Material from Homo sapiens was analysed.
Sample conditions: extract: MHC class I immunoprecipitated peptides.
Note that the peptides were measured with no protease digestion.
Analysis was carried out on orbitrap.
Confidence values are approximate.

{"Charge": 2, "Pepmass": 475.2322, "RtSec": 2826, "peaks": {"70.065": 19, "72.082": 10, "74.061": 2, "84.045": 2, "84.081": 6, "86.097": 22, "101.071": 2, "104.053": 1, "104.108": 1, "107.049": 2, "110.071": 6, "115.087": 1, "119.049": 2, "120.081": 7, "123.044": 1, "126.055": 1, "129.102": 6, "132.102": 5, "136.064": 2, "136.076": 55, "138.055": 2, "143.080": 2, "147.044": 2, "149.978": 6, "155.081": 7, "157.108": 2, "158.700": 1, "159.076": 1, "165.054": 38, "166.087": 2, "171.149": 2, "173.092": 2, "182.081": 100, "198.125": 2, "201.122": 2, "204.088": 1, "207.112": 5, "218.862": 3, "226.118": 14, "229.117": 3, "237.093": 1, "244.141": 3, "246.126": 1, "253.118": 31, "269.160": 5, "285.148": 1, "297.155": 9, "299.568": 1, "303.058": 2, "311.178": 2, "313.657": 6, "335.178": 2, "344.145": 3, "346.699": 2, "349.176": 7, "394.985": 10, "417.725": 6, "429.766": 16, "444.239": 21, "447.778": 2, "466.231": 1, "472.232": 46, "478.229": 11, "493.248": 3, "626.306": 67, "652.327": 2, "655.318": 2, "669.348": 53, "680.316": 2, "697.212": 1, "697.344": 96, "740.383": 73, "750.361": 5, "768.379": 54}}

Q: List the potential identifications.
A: RSPMPGAAY 99%

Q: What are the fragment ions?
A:
70.065,P immonium
104.053,M immonium
115.087,int. AA-CO
136.076,Y immonium
143.080,int. AA
155.081,int. PG
182.081,y1
226.118,int. PGA
244.141,b2
253.118,y2
285.148,b5 2+
297.155,int. PGAA
313.657,b6 2+
349.176,b7 2+
444.239,a4
466.231,precursor-H2O 2+
472.232,b4
478.229,y5
626.306,b6
669.348,a7
680.316,b7-NH3
697.344,b7
740.383,a8
768.379,b8